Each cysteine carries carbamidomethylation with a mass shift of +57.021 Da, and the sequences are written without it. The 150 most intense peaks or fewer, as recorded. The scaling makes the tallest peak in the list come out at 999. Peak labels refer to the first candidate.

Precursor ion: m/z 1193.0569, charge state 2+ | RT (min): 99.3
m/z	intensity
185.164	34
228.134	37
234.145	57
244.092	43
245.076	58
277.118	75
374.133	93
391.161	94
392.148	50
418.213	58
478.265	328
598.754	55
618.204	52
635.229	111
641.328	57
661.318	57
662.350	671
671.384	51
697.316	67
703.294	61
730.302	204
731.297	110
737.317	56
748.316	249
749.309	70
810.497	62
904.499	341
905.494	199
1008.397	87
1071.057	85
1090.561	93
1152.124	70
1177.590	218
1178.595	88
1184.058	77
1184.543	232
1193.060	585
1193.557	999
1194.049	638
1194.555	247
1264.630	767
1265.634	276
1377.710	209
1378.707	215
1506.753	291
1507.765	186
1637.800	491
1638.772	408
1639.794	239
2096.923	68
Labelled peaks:
internal-NI 228.134
y2 234.145
internal-EN 244.092
b2 245.076
internal-FE 277.118
b3-H2O 374.133
internal-FEN 391.161
b3 392.148
y4 478.265
b5-NH3 618.204
b5 635.229
y6 662.350
b6-H2O 730.302
b6 748.316
y9 904.499
y9 isotope 905.494
b8 1008.397
y10 1090.561
y11 1177.590
y11 isotope 1178.595
precursor-H2O++ 1184.058
precursor-NH3++ 1184.543
precursor++ 1193.060
precursor++ isotope 1193.557
precursor++ 2nd isotope 1194.049
precursor++ 3rd isotope 1194.555
y12 1264.630
y12 isotope 1265.634
y13 1377.710
y13 isotope 1378.707
y14 1506.753
y14 isotope 1507.765
y15 1637.800
Proposed peptide: EDFENIMEISSWGGKPSPFSK
Estimated confidence: 0.99
Alternatives: nothing close
Modified residues: none
Molecular formula: C107H157N25O35S
Monoisotopic mass: 2384.0995 Da
Error: -0.1 ppm
Matched intensity: 84%
Bonds covered: 13 of 20
Neutral mass: 2384.099 Da
Order not fixed by the main ion series: E1-D2, E4-N5, G13-K15, P16-S17, P18-F19, S20-K21

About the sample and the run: Sample organism: Homo sapiens. The protein sample was treated with trypsin for digestion. For these spectra the fragmentation method was HCD.